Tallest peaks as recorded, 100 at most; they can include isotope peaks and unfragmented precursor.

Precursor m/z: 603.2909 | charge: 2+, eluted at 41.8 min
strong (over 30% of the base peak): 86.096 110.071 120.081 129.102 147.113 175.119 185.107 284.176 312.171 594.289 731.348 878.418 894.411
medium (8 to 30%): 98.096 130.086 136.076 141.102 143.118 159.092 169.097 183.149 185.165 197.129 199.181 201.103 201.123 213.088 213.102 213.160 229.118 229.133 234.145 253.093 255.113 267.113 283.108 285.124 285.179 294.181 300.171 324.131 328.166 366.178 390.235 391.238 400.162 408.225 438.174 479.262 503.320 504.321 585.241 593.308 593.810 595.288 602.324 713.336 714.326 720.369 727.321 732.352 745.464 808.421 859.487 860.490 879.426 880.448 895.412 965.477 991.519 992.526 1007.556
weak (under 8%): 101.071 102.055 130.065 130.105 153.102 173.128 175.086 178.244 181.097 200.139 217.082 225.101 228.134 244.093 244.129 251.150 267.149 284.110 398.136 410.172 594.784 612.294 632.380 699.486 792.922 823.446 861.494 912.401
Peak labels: [(110.071, "imm. H"), (120.081, "imm. F"), (129.102, "y1-H2O"), (130.086, "y1-NH3"), (130.105, "y1-H2O M+1"), (147.113, "y1"), (159.092, "imm. W"), (294.181, "y2"), (300.171, "a2"), (324.131, "HDA internal"), (328.166, "b2"), (366.178, "y6++"), (400.162, "FHD internal"), (408.225, "y3"), (438.174, "HDAN internal"), (479.262, "y4"), (594.289, "y5"), (595.288, "y5 M+1"), (612.294, "b4"), (713.336, "y6-H2O"), (714.326, "y6-NH3"), (727.321, "b5"), (731.348, "y6"), (732.352, "y6 M+1"), (878.418, "y7"), (879.426, "y7 M+1"), (912.401, "b7")]
Assignment: (ac)-VWFHDANFK (confidence 0.85)
Modified residues: acetylation on the N-terminus
Calculated mass: 1204.5665 Da
Observed mass: 1204.567 Da
Residues whose order the peaks leave open: V1-W2

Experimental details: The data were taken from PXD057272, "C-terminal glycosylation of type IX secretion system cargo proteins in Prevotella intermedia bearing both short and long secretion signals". Sample organism: Prevotella intermedia ATCC 25611 = DSM 20706. Sample conditions: strain: ATCC 25611; medium: brain-heart infusion and tryptic soy broth with hemin, vitamin K and cysteine; time: 24 h growth. Protease used: trypsin. Mass spectrometer used: Orbitrap Fusion Lumos.